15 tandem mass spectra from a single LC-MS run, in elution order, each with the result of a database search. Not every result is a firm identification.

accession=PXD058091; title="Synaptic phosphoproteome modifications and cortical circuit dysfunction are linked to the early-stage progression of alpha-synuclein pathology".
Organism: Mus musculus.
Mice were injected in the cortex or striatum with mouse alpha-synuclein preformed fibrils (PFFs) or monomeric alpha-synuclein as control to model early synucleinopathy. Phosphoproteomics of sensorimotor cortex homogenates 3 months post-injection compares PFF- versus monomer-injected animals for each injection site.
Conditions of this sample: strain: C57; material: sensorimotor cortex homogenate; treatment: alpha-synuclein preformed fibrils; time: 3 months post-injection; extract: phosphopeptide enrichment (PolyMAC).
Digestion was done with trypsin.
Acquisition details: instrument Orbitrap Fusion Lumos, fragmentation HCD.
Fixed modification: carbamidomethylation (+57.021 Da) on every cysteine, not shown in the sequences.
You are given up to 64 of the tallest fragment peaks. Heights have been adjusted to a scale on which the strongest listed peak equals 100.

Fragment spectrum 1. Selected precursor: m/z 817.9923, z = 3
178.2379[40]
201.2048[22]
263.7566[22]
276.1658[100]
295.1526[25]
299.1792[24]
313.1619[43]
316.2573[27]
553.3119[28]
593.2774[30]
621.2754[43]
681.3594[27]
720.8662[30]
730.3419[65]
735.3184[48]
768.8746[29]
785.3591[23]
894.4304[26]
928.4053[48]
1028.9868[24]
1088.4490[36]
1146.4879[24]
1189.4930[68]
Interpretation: RSS[Phospho]PINSQSQTCES[Phospho]PNQDTR
Estimated probability: 70%
Other candidates: RS[Phospho]SPINSQSQTCES[Phospho]PNQDTR (20%)
Annotated peaks (first sequence): 276.1658: y2 | 313.1619: b3-98 | 593.2774: a5 | 621.2754: b5 | 730.3419: y6 | 735.3184: b6 | 928.4053: y8-98 | 1088.4490: y9-98 | 1189.4930: y10-98

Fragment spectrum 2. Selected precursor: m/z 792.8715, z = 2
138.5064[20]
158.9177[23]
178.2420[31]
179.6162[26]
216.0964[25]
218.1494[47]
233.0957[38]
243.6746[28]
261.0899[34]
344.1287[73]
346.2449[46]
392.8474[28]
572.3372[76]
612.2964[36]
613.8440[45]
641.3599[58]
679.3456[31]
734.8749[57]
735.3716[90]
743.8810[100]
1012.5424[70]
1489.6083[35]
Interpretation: EMTLDQKS[Phospho]PEKAK
Estimated probability: 99%
Order not shown by the fragments: E1-M2, L4-S8, P9-E10, A12-K13
Annotated peaks: 218.1494: y2 | 233.0957: a2 | 261.0899: b2 | 344.1287: b3-18 | 346.2449: y3 | 572.3372: y5 | 612.2964: y10^2+ | 613.8440: y11-98^2+ | 641.3599: y6-98 | 743.8810: precursor-98^2+ | 1012.5424: y9-98

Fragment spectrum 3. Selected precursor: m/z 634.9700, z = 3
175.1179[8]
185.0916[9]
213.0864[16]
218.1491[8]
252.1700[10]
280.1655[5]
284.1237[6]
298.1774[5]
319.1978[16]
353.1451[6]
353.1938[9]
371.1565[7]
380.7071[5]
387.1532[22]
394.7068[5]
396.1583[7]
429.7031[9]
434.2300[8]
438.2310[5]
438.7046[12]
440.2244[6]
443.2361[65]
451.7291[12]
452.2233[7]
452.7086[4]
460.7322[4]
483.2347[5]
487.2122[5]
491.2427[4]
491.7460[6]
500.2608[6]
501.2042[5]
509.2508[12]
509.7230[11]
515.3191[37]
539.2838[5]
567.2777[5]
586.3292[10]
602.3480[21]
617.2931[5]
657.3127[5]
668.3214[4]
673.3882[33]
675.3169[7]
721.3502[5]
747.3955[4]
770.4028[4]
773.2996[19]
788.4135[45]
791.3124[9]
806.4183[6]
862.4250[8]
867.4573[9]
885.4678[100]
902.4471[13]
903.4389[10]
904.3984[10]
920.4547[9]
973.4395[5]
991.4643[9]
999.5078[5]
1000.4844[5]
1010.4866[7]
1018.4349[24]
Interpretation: KSHSS[Phospho]PSLNPDASPVTAK
Estimated probability: 95%
Order not shown by the fragments: K1-H3, S5-S7, P14-V15, A17-K18
Annotated peaks: 185.0916: internal PS | 213.0864: internal PD | 218.1491: y2 | 280.1655: internal PSL-18 | 284.1237: internal PDA | 298.1774: internal PSL | 319.1978: y3 | 353.1938: b3 | 371.1565: internal PDAS | 387.1532: b7-18^2+ | 394.7068: y8^2+ | 396.1583: b7^2+ | 434.2300: y9-18^2+ | 440.2244: b4 | 443.2361: y9^2+ | 452.7086: b8^2+ | 460.7322: b9-98^2+ | 491.7460: y10-17^2+ | 500.2608: y10^2+ | 501.2042: b9-17^2+ | 509.2508: b5-98 | 509.7230: b9^2+ | 515.3191: y5 | 567.2777: internal PDASPV | 602.3480: y6 | 673.3882: y7 | 770.4028: y8-18 | 773.2996: b7-18 | 788.4135: y8 | 791.3124: b7 | 806.4183: b8-98 | 867.4573: y9-18 | 885.4678: y9 | 904.3984: b8 | 920.4547: b9-98 | 999.5078: y10 | 1018.4349: b9

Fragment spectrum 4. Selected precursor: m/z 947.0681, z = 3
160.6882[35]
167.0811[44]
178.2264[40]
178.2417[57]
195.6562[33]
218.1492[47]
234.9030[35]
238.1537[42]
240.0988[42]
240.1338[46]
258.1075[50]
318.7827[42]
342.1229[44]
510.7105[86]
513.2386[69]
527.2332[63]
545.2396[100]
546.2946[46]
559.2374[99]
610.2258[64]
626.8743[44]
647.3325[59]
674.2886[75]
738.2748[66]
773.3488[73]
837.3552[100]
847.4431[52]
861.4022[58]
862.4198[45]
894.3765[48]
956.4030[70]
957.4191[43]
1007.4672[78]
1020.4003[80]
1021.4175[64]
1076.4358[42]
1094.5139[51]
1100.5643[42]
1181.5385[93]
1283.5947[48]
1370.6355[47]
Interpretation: GM[Oxidation]HMHQVGGS[Phospho]PPASSTSSCSLTNDVAK
Estimated probability: 85%
Other candidates: GMHM[Oxidation]HQVGGS[Phospho]PPASSTSSCSLTNDVAK (10%)
Order not shown by the fragments: G1-H3, M4-H5, G9-S10, P11-T16, S20-L21, N23-V25, A26-K27
Annotated peaks (first sequence): 218.1492: y2 | 342.1229: b3 | 510.7105: b10-98^2+ | 546.2946: y5 | 559.2374: b11-98^2+ | 610.2258: b5 | 647.3325: y6 | 738.2748: b6 | 773.3488: b7-64 | 837.3552: b7 | 847.4431: y8 | 861.4022: y17^2+ | 894.3765: b8 | 1007.4672: y9 | 1020.4003: b10-98 | 1094.5139: y10 | 1181.5385: y11

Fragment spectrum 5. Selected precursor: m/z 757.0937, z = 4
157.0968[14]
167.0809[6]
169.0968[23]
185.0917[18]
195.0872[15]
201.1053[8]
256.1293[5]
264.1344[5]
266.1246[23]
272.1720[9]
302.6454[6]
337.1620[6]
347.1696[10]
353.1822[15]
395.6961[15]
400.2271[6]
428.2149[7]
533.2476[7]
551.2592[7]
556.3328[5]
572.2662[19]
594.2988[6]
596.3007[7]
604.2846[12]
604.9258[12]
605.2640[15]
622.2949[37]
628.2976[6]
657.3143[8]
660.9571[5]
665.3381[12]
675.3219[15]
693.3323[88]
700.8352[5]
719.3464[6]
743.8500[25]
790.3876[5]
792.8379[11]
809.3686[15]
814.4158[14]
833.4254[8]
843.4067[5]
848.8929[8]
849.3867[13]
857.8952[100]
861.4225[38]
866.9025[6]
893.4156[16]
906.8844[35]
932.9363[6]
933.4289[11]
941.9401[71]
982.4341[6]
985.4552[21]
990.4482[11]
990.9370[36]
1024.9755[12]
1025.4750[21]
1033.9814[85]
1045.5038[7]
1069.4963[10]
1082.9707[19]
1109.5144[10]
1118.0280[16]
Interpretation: GHAPSTAAPAPSPAPMS[Phospho]SSVQSDEERQPR
Estimated probability: 30%
Other candidates: GHAPSTAAPAPSPAPMSSS[Phospho]VQSDEERQPR (25%); GHAPSTAAPAPSPAPMSS[Phospho]SVQSDEERQPR (25%); GHAPSTAAPAPSPAPMSSSVQS[Phospho]DEERQPR (15%)
Annotated peaks (first sequence): 157.0968: internal PS-28 | 167.0809: internal PS-18 | 169.0968: internal AP | 185.0917: internal PS | 195.0872: b2 | 256.1293: internal APS | 266.1246: b3 | 272.1720: y2 | 302.6454: b7-18^2+ | 347.1696: b8^2+ | 353.1822: internal PAPS | 395.6961: b9^2+ | 400.2271: y3 | 428.2149: internal PSTAA | 533.2476: b6-18 | 551.2592: b6 | 556.3328: y4 | 594.2988: a7 | 604.2846: b7-18 | 604.9258: y15^3+ | 605.2640: y15^3+ iso1 | 622.2949: b7 | 657.3143: y11-17^2+ | 660.9571: y17^3+ | 665.3381: a8 | 675.3219: b8-18 | 693.3323: b8 | 743.8500: y13-98^2+ | 790.3876: b9 | 792.8379: y13^2+ | 809.3686: y14-98^2+ | 814.4158: y6 | 833.4254: a10 | 843.4067: b10-18 | 857.8952: y15-98^2+ | 861.4225: b10 | 893.4156: y16-98^2+ | 906.8844: y15^2+ | 941.9401: y17-98^2+ | 985.4552: y18-98^2+ | 990.9370: y17^2+ | 1033.9814: y19-98^2+ | 1045.5038: b12 | 1069.4963: y20-98^2+ | 1082.9707: y19^2+ | 1118.0280: y21-98^2+

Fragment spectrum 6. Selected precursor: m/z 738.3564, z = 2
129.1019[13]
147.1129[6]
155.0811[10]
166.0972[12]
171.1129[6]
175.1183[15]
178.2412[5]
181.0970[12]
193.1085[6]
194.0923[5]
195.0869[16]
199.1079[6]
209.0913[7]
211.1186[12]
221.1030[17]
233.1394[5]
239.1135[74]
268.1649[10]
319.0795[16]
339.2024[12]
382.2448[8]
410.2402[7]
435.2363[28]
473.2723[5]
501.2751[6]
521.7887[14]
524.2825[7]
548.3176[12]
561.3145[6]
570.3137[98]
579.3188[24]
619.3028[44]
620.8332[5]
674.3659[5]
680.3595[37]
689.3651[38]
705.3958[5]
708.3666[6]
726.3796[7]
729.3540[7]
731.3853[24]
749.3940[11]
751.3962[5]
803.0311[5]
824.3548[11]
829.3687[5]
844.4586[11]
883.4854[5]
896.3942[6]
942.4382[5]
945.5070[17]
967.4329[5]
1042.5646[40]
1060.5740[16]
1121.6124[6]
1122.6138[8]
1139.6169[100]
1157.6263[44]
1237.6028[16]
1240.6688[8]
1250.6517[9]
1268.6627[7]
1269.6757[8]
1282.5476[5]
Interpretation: HTPPTIGGS[Phospho]LPYR
Estimated probability: 98%
Order not shown by the fragments: H1-T2, P3-T5, G7-S9, P11-Y12
Annotated peaks: 171.1129: internal IG | 175.1183: y1 | 181.0970: internal TP-18 | 199.1079: internal TP | 211.1186: a2 | 221.1030: b2-18 | 239.1135: b2 | 435.2363: y3 | 521.7887: y10-98^2+ | 548.3176: y4 | 570.3137: y11-98^2+ | 619.3028: y11^2+ | 620.8332: y12-98^2+ | 674.3659: y6-98 | 689.3651: precursor-98^2+ | 729.3540: precursor-18^2+ | 731.3853: y7-98 | 829.3687: y7 | 844.4586: y8-98 | 942.4382: y8 | 945.5070: y9-98 | 1042.5646: y10-98 | 1139.6169: y11-98 | 1237.6028: y11 | 1240.6688: y12-98

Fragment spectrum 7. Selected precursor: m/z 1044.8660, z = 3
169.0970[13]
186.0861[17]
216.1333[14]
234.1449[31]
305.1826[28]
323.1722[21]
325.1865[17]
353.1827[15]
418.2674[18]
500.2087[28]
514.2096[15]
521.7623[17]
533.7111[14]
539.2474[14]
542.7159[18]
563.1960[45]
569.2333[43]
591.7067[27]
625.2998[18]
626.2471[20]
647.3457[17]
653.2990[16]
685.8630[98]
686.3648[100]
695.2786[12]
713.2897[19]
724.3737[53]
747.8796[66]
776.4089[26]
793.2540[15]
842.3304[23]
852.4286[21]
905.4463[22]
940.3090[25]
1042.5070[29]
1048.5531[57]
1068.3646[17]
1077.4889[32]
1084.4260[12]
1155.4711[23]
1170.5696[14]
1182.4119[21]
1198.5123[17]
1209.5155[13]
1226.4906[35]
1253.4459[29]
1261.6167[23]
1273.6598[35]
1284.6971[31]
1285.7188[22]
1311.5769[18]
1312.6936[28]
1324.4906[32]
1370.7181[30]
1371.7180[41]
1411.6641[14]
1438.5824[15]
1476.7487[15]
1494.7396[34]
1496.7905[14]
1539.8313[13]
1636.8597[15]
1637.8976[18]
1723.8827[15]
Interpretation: ANS[Phospho]VQAARPAPAPVPSPAPPQPVQPGPPGGSR
Estimated probability: 70%
Other candidates: ANSVQAARPAPAPVPS[Phospho]PAPPQPVQPGPPGGSR (15%)
Annotated peaks (first sequence): 186.0861: b2 | 323.1722: internal PPQ | 325.1865: internal QPV | 353.1827: internal PSPA | 685.8630: y14^2+ | 686.3648: y14^2+ iso1 | 724.3737: y8 | 852.4286: y9 | 1048.5531: y11 | 1273.6598: y13 | 1370.7181: y14 | 1371.7180: y14 iso1 | 1496.7905: b16-98

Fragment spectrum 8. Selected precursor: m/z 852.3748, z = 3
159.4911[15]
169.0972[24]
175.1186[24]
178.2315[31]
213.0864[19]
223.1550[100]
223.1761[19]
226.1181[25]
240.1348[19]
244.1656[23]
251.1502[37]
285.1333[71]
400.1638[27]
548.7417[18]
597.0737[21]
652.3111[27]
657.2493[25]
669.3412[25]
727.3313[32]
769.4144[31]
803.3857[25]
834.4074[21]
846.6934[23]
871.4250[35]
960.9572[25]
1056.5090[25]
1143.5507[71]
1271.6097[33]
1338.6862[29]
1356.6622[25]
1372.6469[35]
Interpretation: FHDTSS[Phospho]PLM[Oxidation]ATQSSAETHWAVR
Estimated probability: 65%
Other candidates: FHDTS[Phospho]SPLM[Oxidation]ATQSSAETHWAVR (15%); FHDT[Phospho]SSPLM[Oxidation]ATQSSAETHWAVR (5%)
Annotated peaks (first sequence): 175.1186: y1 | 285.1333: b2 | 400.1638: b3 | 769.4144: y6 | 846.6934: precursor-17^3+ | 1056.5090: y9 | 1143.5507: y10 | 1271.6097: y11 | 1372.6469: y12

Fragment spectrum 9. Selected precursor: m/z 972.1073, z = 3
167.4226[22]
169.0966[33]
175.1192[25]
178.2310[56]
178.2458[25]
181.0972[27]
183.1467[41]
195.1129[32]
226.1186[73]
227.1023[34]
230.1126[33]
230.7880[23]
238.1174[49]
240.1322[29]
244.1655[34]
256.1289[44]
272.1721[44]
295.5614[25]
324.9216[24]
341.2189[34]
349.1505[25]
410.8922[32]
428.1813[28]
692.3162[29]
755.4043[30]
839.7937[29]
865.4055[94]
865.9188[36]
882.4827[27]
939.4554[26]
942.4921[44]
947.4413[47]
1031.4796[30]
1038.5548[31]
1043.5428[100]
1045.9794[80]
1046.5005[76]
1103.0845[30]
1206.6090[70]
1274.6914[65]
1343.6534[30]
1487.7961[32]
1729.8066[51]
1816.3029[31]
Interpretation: SSVSQS[Phospho]PAPTYPSDSHYTSLEQNVPR
Estimated probability: 65%
Other candidates: SS[Phospho]VSQSPAPTYPSDSHYTSLEQNVPR (10%); S[Phospho]SVSQSPAPTYPSDSHYTSLEQNVPR (5%); SSVS[Phospho]QSPAPTYPSDSHYTSLEQNVPR (5%)
Annotated peaks (first sequence): 175.1192: y1 | 256.1289: b3-18 | 272.1721: y2 | 865.4055: y15^2+ | 939.4554: precursor-98^3+ | 942.4921: y8 | 1043.5428: y9 | 1045.9794: y18^2+ | 1206.6090: y10 | 1343.6534: y11 | 1729.8066: y15

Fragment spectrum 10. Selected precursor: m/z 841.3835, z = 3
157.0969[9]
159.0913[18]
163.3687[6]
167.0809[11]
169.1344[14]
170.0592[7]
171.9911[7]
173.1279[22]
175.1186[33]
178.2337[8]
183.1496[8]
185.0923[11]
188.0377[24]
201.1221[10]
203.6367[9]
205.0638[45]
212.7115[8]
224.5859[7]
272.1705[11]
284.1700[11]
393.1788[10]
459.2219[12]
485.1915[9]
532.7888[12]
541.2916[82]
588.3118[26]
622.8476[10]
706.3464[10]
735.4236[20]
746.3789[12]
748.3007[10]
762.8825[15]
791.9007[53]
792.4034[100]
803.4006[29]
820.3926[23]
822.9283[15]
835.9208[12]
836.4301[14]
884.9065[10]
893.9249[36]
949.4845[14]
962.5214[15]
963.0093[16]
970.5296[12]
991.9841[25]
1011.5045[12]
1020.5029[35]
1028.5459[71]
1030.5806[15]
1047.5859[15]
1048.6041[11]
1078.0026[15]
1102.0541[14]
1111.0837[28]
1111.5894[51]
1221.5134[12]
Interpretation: GM[Oxidation]YDGPVFDLTTT[Phospho]PKGGTPAGSTR
Estimated probability: 85%
Other candidates: GM[Oxidation]YDGPVFDLT[Phospho]TTPKGGTPAGSTR (10%); GM[Oxidation]YDGPVFDLTT[Phospho]TPKGGTPAGSTR (5%)
Order not shown by the fragments: G1-M2, P6-V7, T11-T13, P14-K15, G17-T18, P19-T23
Annotated peaks (first sequence): 175.1186: y1 | 205.0638: b2 | 459.2219: internal PVFD | 588.3118: y6 | 706.3464: y14^2+ | 746.3789: y8 | 762.8825: y15^2+ | 803.4006: y9 | 820.3926: y16^2+ | 884.9065: y17-18^2+ | 893.9249: y17^2+ | 991.9841: y19^2+ | 1011.5045: y11-17 | 1020.5029: y20^2+ | 1028.5459: y11 | 1078.0026: y21^2+ | 1111.5894: y12-98

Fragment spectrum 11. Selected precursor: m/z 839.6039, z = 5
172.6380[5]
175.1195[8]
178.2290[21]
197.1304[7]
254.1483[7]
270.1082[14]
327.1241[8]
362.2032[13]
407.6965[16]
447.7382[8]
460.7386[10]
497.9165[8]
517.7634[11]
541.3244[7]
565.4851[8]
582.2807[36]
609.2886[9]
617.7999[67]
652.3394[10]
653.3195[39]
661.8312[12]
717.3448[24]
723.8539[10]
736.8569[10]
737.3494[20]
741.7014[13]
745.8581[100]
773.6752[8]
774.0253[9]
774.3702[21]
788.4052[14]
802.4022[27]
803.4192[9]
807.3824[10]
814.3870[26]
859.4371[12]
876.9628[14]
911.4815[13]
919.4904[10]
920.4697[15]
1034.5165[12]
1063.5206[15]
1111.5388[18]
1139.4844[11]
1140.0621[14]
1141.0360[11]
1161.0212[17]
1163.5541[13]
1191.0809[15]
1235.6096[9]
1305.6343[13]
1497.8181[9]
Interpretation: RQQHEQLNEAAQGILTGPGDMS[Phospho]PSASQVHKDLQSISQK
Estimated probability: 85%
Other candidates: something else (15%)
Order not shown by the fragments: R1-Q6, L15-G17, P18-S22, P23-A25, S26-I35, S36-K38
Annotated peaks: 270.1082: internal PGD | 362.2032: y3 | 460.7386: b7^2+ | 517.7634: b8^2+ | 582.2807: b9^2+ | 609.2886: b10-17^2+ | 617.7999: b10^2+ | 653.3195: b11^2+ | 717.3448: b12^2+ | 736.8569: b13-18^2+ | 737.3494: b13-17^2+ | 745.8581: b13^2+ | 774.0253: y21^3+ | 802.4022: b14^2+ | 807.3824: b6 | 876.9628: y16^2+ | 911.4815: y17-98^2+ | 920.4697: b7 | 1034.5165: b8 | 1063.5206: b20-18^2+ | 1111.5388: y21-98^2+ | 1140.0621: y22-98^2+ | 1163.5541: b9 | 1305.6343: b11 | 1497.8181: y13

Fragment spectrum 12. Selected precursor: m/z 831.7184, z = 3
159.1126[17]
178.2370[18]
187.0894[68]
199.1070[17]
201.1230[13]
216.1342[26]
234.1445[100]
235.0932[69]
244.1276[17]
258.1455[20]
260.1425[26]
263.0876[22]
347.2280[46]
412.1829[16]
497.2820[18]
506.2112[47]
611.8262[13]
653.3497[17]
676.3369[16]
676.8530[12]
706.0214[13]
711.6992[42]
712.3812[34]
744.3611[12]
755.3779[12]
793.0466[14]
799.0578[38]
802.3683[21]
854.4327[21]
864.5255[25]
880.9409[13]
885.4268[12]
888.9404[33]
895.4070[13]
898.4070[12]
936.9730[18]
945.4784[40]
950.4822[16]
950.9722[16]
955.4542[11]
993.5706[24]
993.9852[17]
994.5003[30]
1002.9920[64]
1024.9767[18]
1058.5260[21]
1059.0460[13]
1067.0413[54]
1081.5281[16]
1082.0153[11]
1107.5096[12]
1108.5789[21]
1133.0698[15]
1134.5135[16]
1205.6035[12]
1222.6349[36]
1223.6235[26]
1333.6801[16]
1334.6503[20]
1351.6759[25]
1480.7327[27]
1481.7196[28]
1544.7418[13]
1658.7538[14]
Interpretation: MMKDIS[Phospho]NLEENDETRFILSK
Estimated probability: 99%
Order not shown by the fragments: K3-D4, I5-S6, N7-L8, T14-I17, S19-K20
Annotated peaks: 187.0894: b3-18^2+ | 201.1230: internal LS | 216.1342: y2-18 | 234.1445: y2 | 235.0932: a2 | 244.1276: internal KD | 260.1425: internal MK | 263.0876: b2 | 347.2280: y3 | 497.2820: y8^2+ | 506.2112: b4 | 611.8262: y10^2+ | 676.3369: y11^2+ | 744.3611: y18^3+ | 799.0578: precursor-98^3+ | 802.3683: b7-98 | 854.4327: y14^2+ | 864.5255: y7 | 888.9404: y15-98^2+ | 945.4784: y16-98^2+ | 993.5706: y8 | 1002.9920: y17-98^2+ | 1024.9767: b17-98^2+ | 1067.0413: y18-98^2+ | 1081.5281: b18-98^2+ | 1107.5096: y18-17^2+ | 1108.5789: y9 | 1205.6035: y10-17 | 1222.6349: y10 | 1333.6801: y11-18 | 1334.6503: y11-17 | 1351.6759: y11 | 1480.7327: y12

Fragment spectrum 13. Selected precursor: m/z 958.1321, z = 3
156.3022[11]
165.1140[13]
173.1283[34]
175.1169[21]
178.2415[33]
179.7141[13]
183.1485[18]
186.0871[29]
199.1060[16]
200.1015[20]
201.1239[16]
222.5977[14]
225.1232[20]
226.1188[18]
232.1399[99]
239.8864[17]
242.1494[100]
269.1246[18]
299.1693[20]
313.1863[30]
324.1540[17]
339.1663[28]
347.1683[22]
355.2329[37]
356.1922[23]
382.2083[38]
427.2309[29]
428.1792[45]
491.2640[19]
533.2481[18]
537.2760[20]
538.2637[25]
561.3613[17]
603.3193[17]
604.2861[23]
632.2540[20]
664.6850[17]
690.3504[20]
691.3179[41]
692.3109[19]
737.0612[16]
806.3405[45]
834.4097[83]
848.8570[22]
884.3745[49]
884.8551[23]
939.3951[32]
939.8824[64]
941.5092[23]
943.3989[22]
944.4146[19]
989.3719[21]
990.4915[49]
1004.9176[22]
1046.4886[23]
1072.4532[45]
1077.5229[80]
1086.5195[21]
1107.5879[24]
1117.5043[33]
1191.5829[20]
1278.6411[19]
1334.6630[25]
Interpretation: IQIPDSQPQS[Phospho]PGPLGSLSGVGSSGGLSNR
Estimated probability: 70%
Other candidates: IQIPDS[Phospho]QPQSPGPLGSLSGVGSSGGLSNR (15%)
Annotated peaks (first sequence): 175.1169: y1 | 225.1232: b2-17 | 242.1494: b2 | 355.2329: b3 | 428.1792: internal PDSQ | 603.3193: y6 | 690.3504: y7 | 834.4097: y9 | 990.4915: y11 | 1077.5229: y12 | 1334.6630: y15

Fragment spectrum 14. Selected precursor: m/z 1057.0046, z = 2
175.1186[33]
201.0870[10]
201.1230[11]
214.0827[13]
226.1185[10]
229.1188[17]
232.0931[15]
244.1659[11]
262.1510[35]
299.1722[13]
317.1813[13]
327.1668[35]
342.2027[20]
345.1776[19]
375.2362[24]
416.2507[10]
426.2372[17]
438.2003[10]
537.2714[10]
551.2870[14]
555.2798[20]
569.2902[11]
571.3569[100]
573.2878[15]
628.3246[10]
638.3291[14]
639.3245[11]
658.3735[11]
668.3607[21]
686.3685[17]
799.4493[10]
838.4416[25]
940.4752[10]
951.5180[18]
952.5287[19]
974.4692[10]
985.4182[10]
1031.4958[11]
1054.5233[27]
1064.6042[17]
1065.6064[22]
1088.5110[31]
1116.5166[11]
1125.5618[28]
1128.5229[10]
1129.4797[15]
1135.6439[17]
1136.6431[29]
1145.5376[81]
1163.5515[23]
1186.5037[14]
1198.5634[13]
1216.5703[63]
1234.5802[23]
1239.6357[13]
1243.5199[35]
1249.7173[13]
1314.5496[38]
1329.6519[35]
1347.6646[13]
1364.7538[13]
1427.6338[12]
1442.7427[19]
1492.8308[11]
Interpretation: SGSIVELLAGGGSSCS[Phospho]PVLSR
Estimated probability: 85%
Other candidates: SGSIVELLAGGGSS[Phospho]CSPVLSR (10%)
Order not shown by the fragments: S1-S3, V5-E6, G12-S13, S14-S16, P17-V18
Annotated peaks (first sequence): 175.1186: y1 | 201.1230: internal SI | 214.0827: b3-18 | 229.1188: internal VE | 232.0931: b3 | 262.1510: y2 | 299.1722: internal LAGG | 317.1813: a4 | 327.1668: b4-18 | 342.2027: internal IVE | 345.1776: b4 | 375.2362: y3 | 426.2372: b5-18 | 555.2798: b6-18 | 571.3569: y5 | 573.2878: b6 | 658.3735: a7 | 668.3607: b7-18 | 686.3685: b7 | 799.4493: b8 | 974.4692: y9-98 | 985.4182: y8 | 1031.4958: y10-98 | 1088.5110: y11-98 | 1129.4797: y10 | 1145.5376: y12-98 | 1186.5037: y11 | 1216.5703: y13-98 | 1243.5199: y12 | 1314.5496: y13 | 1329.6519: y14-98 | 1427.6338: y14 | 1442.7427: y15-98

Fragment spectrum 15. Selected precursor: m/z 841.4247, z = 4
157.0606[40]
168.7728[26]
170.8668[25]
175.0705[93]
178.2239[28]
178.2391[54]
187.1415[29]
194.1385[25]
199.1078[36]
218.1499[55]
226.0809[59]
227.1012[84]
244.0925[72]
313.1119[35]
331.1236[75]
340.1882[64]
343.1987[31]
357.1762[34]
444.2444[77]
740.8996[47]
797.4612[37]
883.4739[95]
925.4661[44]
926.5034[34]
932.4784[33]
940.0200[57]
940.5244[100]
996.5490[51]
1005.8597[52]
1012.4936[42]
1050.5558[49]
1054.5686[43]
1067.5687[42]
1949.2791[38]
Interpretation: SSSSPELQTLQDILGDLGDKIDIGRLS[Phospho]PEAK
Estimated probability: 90%
Order not shown by the fragments: S3-L14, G15-S27, P28-E29, A30-K31
Annotated peaks: 157.0606: b2-18 | 175.0705: b2 | 199.1078: internal PE-28 | 218.1499: y2 | 227.1012: internal PE | 244.0925: b3-18 | 331.1236: b4-18 | 340.1882: internal PEL | 343.1987: internal LQT | 357.1762: internal LQD | 444.2444: y4 | 740.8996: y14-98^2+ | 797.4612: y15-98^2+ | 883.4739: y17-98^2+ | 932.4784: y17^2+ | 940.0200: y18-98^2+ | 940.5244: y18-98^2+ iso1 | 996.5490: y19-98^2+ | 1012.4936: b10-18 | 1067.5687: y10-98